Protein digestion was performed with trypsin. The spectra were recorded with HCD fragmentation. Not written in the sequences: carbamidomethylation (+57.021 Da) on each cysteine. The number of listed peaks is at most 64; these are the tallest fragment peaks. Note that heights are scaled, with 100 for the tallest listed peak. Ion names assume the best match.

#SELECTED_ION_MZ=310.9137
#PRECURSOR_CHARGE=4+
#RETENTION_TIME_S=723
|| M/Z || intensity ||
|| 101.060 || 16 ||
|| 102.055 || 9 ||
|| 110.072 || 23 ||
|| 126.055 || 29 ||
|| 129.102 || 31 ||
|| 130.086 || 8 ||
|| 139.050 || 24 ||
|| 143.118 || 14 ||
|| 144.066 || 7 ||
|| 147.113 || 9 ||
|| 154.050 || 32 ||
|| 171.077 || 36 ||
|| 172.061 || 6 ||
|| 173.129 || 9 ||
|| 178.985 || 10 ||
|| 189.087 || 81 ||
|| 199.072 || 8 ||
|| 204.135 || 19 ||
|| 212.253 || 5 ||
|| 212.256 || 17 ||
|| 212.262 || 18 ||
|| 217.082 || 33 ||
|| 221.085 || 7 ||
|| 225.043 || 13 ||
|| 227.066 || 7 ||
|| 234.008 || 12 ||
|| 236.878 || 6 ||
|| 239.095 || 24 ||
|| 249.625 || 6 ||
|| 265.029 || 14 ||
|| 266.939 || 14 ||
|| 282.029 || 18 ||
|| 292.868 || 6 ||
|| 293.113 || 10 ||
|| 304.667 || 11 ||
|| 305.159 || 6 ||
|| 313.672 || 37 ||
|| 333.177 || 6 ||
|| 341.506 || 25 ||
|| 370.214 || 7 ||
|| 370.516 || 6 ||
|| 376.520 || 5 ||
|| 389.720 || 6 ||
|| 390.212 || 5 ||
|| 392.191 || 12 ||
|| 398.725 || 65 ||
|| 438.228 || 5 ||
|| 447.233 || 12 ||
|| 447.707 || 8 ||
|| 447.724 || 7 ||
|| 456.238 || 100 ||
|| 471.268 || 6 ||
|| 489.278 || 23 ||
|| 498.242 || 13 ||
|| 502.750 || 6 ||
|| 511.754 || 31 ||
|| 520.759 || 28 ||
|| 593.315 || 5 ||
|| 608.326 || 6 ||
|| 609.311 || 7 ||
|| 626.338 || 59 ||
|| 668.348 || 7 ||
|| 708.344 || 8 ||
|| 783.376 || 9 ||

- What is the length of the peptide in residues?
  The peptide has 11 residues.

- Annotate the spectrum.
  147.113 y1 | 204.135 y2 | 333.177 y3 | 489.278 y4 | 626.338 y5 | 313.672 y5++ | 370.214 y6++ | 398.725 y7++ | 456.238 y8++ | 520.759 y9++ | 376.520 y10+++ | 129.102 y1-H2O | 130.086 y1-NH3 | 471.268 y4-H2O | 608.326 y5-H2O | 609.311 y5-NH3 | 304.667 y5-H2O++ | 305.159 y5-NH3++ | 389.720 y7-H2O++ | 390.212 y7-NH3++ | 447.233 y8-H2O++ | 447.724 y8-NH3++ | 511.754 y9-H2O++ | 173.129 a2 | 189.087 internal SE-CO | 199.072 internal SE-H2O | 217.082 internal SE | 102.055 immonium E | 110.072 immonium H

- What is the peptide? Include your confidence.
  LSEDGLHREGK (99%)

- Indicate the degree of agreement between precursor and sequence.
  Calculation gives m/z 310.9125, hence an error of +4.0 ppm.

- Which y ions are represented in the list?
  y1, y2, y3, y4, y5, y6, y7, y8, y9 and y10.